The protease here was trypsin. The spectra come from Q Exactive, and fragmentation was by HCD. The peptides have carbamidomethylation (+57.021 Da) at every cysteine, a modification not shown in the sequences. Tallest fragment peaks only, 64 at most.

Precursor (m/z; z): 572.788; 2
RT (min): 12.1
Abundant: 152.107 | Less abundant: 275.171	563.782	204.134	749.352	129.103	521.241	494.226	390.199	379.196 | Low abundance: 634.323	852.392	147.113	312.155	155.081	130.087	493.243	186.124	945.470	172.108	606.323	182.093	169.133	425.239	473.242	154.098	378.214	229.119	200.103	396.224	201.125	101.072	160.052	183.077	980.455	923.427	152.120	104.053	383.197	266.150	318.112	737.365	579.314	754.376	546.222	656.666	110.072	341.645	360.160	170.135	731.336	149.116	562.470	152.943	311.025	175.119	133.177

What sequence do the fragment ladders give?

Precursor: m/z 572.788; charge: 2+; neutral mass: 1143.561 Da.

y series from the C-terminal end, starting value H2O + H+ (19.018):
y1 147.113: +128.095 = K
y2 204.134: +57.021 = G
y3 275.171: +71.037 = A
y4 390.199: +115.028 = D
y5 521.241: +131.042 = M
y6 634.323: +113.082 = L/I
y7 749.352: +115.029 = D
y? 945.470: +196.118 = a gap consistent with P + V
Spacing between the final y ion and MH+: 199.10 = a gap consistent with A + Q

b series, reading in from the N-terminus, initial value a proton (1.007):
b2 200.103: +199.096 = a gap consistent with A + Q
b? 396.224: +196.121 = a gap consistent with P + V

Result: [gap 199.096][gap 196.121]DLMDAGK, incomplete where a mass is shown. Read L as L or I.

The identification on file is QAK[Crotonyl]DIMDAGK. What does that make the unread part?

QA weighs 199.096, for the gap of 199.096.
K[Crotonyl] weighs 196.121, for the gap of 196.121.
Calculated mass 1143.559 Da; observed 1143.561 Da.

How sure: very high, 99%
Peak assignments: 101.072 a1 | 104.053 imm. M | 129.103 y1-H2O | 130.087 y1-NH3 | 147.113 y1 | 172.108 a2 | 182.093 b2-H2O | 183.077 b2-NH3 | 186.124 y2-H2O | 200.103 b2 | 201.125 DI-CO internal | 204.134 y2 | 229.119 DI internal | 275.171 y3 | 312.155 K[Crotonyl]D internal | 318.112 MDA internal | 360.160 DIM internal | 378.214 b3-H2O | 379.196 b3-NH3 | 390.199 y4 | 396.224 b3 | 425.239 K[Crotonyl]DI internal | 473.242 y8 2+ | 493.243 b4-H2O | 494.226 b4-NH3 | 521.241 y5 | 563.782 prec-H2O 2+ | 606.323 b5-H2O | 634.323 y6 | 731.336 y7-H2O | 737.365 b6-H2O | 749.352 y7 | 852.392 b7-H2O | 923.427 b8-H2O | 945.470 y8 | 980.455 b9-H2O